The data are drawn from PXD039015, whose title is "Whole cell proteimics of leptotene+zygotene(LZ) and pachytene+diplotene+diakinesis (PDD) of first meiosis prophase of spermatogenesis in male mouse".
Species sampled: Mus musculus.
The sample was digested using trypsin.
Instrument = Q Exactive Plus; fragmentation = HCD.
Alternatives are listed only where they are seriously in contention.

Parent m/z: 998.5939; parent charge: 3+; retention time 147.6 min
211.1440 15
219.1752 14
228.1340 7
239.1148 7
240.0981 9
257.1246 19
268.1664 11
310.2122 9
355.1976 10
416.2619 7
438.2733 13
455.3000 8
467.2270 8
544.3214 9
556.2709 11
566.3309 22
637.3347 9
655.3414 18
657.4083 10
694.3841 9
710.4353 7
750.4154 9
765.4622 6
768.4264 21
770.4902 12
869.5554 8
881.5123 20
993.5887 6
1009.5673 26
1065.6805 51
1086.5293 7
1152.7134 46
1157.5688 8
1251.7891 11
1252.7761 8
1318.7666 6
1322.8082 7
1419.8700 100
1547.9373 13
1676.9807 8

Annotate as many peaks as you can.
y4 416.2619
y5 544.3214
y6 657.4083
y7 770.4902
y8 869.5554
y10 1065.6805
y11 1152.7134
y12 1251.7891
y13 1322.8082
y14 1419.8700
y14(2+) 710.4353
y15 1547.9373
b7 556.2709
b8 655.3414
b9 768.4264
b10 881.5123
b11 1009.5673
b14 1318.7666
y15-18(2+) 765.4622
b6-18 467.2270
b8-18 637.3347
b9-18 750.4154
int PL 211.1440
int VQ 228.1340
int QQ 257.1246
int PAV 268.1664
int PLV 310.2122
int PAVS 355.1976
int QPLV 438.2733
int PLVQQ 566.3309

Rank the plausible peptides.
1. AGPTSAAVLLQPLVQQPAVSPVVLIQGAIR (99%)

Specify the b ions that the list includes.
b7, b8, b9, b10, b11 and b14.

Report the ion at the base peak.
m/z 1419.8700 = y14; the last 14 residues (PAVSPVVLIQGAIR), charge 1+.

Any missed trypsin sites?
No missed sites.

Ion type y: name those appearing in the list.
y4, y5, y6, y7, y8, y10, y11, y12, y13, y14 and y15.